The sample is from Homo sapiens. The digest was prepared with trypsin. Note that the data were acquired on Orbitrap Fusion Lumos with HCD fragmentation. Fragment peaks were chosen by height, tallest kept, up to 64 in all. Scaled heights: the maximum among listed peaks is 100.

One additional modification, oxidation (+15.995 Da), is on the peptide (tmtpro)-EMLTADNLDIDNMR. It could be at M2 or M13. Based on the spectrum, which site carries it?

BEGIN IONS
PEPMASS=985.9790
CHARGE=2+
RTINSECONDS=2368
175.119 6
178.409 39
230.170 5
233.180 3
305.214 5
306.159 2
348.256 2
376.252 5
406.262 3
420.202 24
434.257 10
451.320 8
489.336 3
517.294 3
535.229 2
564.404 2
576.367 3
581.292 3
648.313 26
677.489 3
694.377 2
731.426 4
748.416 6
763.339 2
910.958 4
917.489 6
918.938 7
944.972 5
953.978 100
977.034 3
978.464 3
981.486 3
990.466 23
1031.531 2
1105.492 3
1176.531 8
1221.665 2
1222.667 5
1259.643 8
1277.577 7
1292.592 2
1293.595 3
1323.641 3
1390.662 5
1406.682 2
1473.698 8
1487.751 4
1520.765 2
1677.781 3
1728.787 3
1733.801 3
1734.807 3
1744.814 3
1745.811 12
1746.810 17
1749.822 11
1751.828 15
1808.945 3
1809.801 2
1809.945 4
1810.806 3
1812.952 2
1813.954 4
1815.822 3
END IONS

site: M2 | peptide: (tmtpro)-EM(ox)LTADNLDIDNMR. The observation of y3 at 420.202, y5 at 648.313 and y8 at 990.466 is consistent with M2 and inconsistent with M13.

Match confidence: 0.99
Fragment assignments: 953.978 (prec-CH4SO++), 648.313 (y5), 420.202 (y3), 990.466 (y8), 434.257 (b1), 1176.531 (y10), 1473.698 (y13-CH4SO), 1259.643 (b9-CH4SO), 1277.577 (y11), 917.489 (b6-CH4SO), 175.119 (y1), 1390.662 (y12), 305.214 (cleaved tag), 1487.751 (b11-CH4SO), 731.426 (b4-CH4SO), 517.294 (b2-CH4SO), 1323.641 (b9), 406.262 (a1), 981.486 (b6), 1105.492 (y9), 581.292 (b2), 1031.531 (b7-CH4SO), 535.229 (y4), 763.339 (y6), 694.377 (b3), 306.159 (y2)